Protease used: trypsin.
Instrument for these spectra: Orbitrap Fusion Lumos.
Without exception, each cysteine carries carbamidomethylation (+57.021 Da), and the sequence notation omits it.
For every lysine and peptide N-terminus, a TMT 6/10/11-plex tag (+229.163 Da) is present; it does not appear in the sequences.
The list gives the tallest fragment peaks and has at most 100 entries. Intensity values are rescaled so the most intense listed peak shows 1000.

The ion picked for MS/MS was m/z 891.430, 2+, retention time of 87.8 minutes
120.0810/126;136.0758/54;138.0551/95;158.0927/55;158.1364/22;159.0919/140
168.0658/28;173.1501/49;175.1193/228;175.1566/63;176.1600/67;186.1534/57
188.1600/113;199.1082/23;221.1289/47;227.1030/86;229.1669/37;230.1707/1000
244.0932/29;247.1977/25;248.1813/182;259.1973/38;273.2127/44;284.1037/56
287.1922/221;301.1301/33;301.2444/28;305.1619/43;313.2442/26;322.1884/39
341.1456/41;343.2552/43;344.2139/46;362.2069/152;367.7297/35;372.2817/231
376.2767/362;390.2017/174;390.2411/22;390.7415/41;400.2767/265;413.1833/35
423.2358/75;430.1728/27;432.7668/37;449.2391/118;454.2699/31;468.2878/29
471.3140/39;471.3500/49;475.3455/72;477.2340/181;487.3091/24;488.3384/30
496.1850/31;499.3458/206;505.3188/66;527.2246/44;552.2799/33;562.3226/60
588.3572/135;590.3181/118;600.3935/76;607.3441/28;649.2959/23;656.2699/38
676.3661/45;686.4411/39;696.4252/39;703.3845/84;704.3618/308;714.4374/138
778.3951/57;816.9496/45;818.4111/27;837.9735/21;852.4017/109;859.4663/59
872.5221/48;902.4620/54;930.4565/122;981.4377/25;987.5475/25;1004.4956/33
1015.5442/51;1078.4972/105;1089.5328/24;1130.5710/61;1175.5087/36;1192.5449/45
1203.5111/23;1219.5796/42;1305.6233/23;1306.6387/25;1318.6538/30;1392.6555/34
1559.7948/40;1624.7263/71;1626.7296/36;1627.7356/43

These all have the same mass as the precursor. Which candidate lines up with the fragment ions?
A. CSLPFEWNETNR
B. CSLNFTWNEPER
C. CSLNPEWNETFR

Candidate C: CSLNPEWNETFR.

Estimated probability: 99%
What each peak is: y1+ = 175.12; y2+ = 322.19; y3+ = 423.24; y4+ = 552.28; y6+ = 852.40; y7+ = 981.44; y8+ = 1078.50; y9+ = 1192.54; y10+ = 1305.62; y11+ = 1392.66; b1+ = 390.20; b2+ = 477.23; b3+ = 590.32; b4+ = 704.36; b6+ = 930.46; y1-NH3+ = 158.09; y2-NH3+ = 305.16; y5-NH3+ = 649.30; y9-NH3+ = 1175.51; a1+ = 362.21; a2+ = 449.24; a3+ = 562.32; a4+ = 676.37; a6+ = 902.46; NPE internal = 341.15; PEW internal = 413.18; EWN internal = 430.17; NPEW internal = 527.22; PEWNE internal = 656.27; immonium F = 120.08; immonium W = 159.09; whole tag = 230.17